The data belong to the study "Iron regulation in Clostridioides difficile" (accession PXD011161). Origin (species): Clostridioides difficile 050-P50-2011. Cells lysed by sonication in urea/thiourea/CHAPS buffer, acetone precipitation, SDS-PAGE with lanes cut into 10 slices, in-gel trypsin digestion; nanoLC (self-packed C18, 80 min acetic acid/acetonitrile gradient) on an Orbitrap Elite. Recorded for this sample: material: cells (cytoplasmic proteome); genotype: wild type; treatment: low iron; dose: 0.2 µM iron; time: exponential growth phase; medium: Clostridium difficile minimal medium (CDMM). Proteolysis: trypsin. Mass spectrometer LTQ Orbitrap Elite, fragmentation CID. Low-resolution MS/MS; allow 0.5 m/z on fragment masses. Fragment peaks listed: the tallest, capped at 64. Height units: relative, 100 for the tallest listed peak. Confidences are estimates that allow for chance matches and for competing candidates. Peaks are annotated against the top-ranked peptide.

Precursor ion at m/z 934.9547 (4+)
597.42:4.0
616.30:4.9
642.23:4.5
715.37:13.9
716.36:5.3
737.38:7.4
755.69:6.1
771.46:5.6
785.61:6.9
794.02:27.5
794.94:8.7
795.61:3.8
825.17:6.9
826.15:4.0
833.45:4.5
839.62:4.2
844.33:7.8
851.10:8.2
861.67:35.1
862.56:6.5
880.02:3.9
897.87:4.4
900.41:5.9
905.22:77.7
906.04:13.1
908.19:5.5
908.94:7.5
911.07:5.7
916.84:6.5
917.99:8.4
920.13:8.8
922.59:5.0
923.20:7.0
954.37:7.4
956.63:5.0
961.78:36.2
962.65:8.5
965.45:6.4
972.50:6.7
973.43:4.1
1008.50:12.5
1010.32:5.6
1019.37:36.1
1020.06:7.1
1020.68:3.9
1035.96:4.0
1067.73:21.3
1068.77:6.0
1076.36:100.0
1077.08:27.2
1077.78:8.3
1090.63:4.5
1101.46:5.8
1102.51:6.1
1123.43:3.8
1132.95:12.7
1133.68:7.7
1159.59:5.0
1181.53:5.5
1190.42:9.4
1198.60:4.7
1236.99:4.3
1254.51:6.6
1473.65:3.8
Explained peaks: 861.67 y15(2+), 905.22 y16(2+), 961.78 y17(2+), 1019.37 y18(2+), 1076.36 y19(2+), 1132.95 y20(2+), 616.30 b5, 715.37 b6, 844.33 b7, 972.50 b8, 1101.46 b9, 1473.65 b12, 794.02 b13(2+), 851.10 b14(2+), 954.37 b8-18, 1008.50 b17(2+) or y26(3+), 716.36 b6 M+1, 973.43 b8 M+1
Possible peptides:
1. KDNEEVEQEEENLNDISPDIILDKPVENNQVK | strong, 90%
Modifications: none
Chemical formula: C157H254N42O63
Monoisotopic mass: 3735.7963 Da
Share of listed intensity explained: 56%
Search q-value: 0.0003
From protein: Surface protein (NCTC13307_03605, A0A381IDT5)
Order not shown by the fragments: K1-E5, E10-N12, P18-K32